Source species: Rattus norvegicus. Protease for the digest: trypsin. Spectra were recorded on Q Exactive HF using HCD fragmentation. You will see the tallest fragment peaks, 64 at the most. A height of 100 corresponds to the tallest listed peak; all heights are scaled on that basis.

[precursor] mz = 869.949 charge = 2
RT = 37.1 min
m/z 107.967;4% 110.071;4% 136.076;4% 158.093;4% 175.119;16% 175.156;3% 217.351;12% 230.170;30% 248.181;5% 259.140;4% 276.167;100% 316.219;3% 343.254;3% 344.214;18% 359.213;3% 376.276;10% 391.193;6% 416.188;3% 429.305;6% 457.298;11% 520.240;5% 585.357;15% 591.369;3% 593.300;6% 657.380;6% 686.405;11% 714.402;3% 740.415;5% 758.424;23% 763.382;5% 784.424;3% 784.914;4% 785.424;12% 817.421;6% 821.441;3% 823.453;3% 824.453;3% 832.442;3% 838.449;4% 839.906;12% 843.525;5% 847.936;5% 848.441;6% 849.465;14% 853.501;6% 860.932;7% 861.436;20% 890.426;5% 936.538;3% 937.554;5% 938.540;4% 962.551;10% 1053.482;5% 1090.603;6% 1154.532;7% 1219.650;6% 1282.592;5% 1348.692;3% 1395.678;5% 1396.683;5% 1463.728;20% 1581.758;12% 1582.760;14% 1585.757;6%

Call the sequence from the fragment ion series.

At charge 2+, a precursor m/z of 869.949 gives a neutral mass of 1737.883 Da.

y ladder, read from the C-terminal end, beginning with water plus a proton (19.018):
y1 175.119: +156.101 = R
y2 276.167: +101.048 = T
y3 391.193: +115.026 = D
y4 520.240: +129.047 = E
y(n) 890.426: +370.186 = a stretch of undetermined residues
y(n) 1053.482: +163.056 = Y
y(n) 1154.532: +101.050 = T
y(n) 1282.592: +128.060 = Q
y(n) 1395.678: +113.086 = L/I
Final y -> MH+: 343.21 = N with the terminal +229.16

The b-ion series, read from the N-terminus, with a start of 1.007 (one proton):
b1 344.214: +343.207 = N with the terminal +229.16
b2 457.298: +113.084 = L/I
b3 585.357: +128.059 = Q
b4 686.405: +101.048 = T
b5 849.465: +163.060 = Y
b6 962.551: +113.086 = L/I
b7 1090.603: +128.052 = Q
b8 1219.650: +129.047 = E
b9 1348.692: +129.042 = E
b10 1463.728: +115.036 = D
Mass difference, last b ion to MH+ minus H2O: 257.15 = a gap consistent with R + T

Assigned peptide [+229.1629]-NLQTYLQEEDTR, theoretical mass 1737.874 Da. The ladders do not distinguish L from I.

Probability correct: 0.99
Annotation:
136.076,Imm-Y
158.093,y1-NH3
175.119,y1
230.170,whole tag
259.140,y2-NH3
276.167,y2
316.219,a1
344.214,b1
391.193,y3
429.305,a2
457.298,b2
520.240,y4
585.357,b3
686.405,b4
832.442,b5-NH3
849.465,b5
860.932,p-H2O 2+
861.436,p-NH3 2+
890.426,y7
962.551,b6
1053.482,y8
1090.603,b7
1154.532,y9
1219.650,b8
1282.592,y10
1348.692,b9
1395.678,y11
1396.683,y11 M+1
1463.728,b10